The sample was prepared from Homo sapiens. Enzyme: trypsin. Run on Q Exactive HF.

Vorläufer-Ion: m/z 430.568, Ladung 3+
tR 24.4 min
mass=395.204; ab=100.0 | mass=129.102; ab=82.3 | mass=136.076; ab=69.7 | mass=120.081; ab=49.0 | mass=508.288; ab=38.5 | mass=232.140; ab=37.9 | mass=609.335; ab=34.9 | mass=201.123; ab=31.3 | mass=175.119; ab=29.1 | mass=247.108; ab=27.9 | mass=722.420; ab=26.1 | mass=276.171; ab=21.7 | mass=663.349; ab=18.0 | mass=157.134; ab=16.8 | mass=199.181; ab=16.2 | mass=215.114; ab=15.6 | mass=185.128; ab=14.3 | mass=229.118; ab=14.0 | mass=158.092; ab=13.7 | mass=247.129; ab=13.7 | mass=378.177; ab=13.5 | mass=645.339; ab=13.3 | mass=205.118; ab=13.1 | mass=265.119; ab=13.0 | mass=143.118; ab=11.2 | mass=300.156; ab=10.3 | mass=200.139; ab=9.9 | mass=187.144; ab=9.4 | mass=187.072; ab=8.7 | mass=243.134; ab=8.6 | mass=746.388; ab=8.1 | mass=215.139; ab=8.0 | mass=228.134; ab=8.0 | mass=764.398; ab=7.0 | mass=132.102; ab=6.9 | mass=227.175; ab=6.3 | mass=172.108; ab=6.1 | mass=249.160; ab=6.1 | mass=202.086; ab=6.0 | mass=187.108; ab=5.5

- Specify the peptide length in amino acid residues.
  Length: 10 residues.

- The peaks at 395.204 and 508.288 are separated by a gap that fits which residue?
  The gap amounts to 113.084; the matching residue is leucine or isoleucine (L/I) at residue mass 113.084.

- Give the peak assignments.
  120.081 -> imm(F); 136.076 -> imm(Y); 158.092 -> y1-NH3; 175.119 -> y1; 187.144 -> IT-CO internal; 215.114 -> y2-NH3; 215.139 -> IT internal; 232.140 -> y2; 265.119 -> a2; 276.171 -> FK internal; 378.177 -> y3-NH3; 395.204 -> y3; 508.288 -> y4; 609.335 -> y5; 663.349 -> b5-H2O; 722.420 -> y6; 764.398 -> b6-H2O

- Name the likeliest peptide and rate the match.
  EYFKITLYGR (confidence 99%)

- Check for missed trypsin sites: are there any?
  1, located after K4.

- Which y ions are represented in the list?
  y1, y2, y3, y4, y5 and y6.